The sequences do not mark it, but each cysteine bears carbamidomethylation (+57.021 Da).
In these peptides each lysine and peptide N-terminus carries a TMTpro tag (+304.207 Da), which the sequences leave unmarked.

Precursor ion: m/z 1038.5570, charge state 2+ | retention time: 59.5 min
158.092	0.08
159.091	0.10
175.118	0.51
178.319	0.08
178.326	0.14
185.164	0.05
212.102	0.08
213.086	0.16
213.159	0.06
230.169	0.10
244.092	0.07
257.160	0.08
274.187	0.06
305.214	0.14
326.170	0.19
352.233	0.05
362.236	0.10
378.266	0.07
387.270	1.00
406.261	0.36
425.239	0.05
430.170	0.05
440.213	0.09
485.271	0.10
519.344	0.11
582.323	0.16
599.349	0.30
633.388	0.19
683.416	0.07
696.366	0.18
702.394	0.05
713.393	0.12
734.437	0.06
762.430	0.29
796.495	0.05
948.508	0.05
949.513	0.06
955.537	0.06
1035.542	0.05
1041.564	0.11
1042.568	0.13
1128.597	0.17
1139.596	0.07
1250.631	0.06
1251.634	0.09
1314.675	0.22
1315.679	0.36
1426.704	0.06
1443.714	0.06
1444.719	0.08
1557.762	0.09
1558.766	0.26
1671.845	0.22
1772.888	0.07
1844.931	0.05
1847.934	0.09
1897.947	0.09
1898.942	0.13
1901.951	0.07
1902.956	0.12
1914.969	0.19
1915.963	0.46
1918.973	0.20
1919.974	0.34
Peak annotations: y1 (175.118), y2 (274.187), y3 (387.270), y5 (599.349), y6 (713.393), y9 (1041.564), y10 (1128.597), y11 (1314.675), y12 (1443.714), y13 (1557.762), b1 (406.261), b2 (519.344), b3 (633.388), b4 (762.430), b5 (948.508), b6 (1035.542), b8 (1250.631), y1-NH3 (158.092), y2-NH3 (257.160), y4-NH3 (485.271), y5-NH3 (582.323), y6-NH3 (696.366), y12-NH3 (1426.704), a1 (378.266), a4 (734.437), int LV-CO (185.164), int NP (212.102), int PD (213.086), int LV (213.159), int NE (244.092), int PDL (326.170), int PDLV (425.239), int NEW (430.170), int INPD (440.213), imm. W (159.091), whole tag (305.214), y9 isotope (1042.568), b8 isotope (1251.634), y11 isotope (1315.679), y12 isotope (1444.719)
Hits: {"TLNEWSSQINPDLVR": "almost certain"}
Calculated mass: 2075.0972 Da | Precursor mass error: +1.1 ppm | Matched intensity: 67% | Backbone bonds with an ion: 12 of 14 | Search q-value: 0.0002 | Organism: Homo sapiens | Order taken from the database: S7-Q8, P11-D12

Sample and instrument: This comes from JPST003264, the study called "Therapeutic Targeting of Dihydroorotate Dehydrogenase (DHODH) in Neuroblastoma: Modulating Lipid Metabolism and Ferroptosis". Organism of origin: Homo sapiens. Conditions of this sample: strain: SK-N-BE(2)C; material: cells; medium: DMEM with 10% fetal bovine serum; mixed conditions: Regorafenib vs DMSO vehicle, DHODH shRNA knockdown vs LacZ control; fraction: fraction 7. The enzyme used for digestion was trypsin. Precursors were fragmented using HCD; instrument: Orbitrap Fusion Lumos.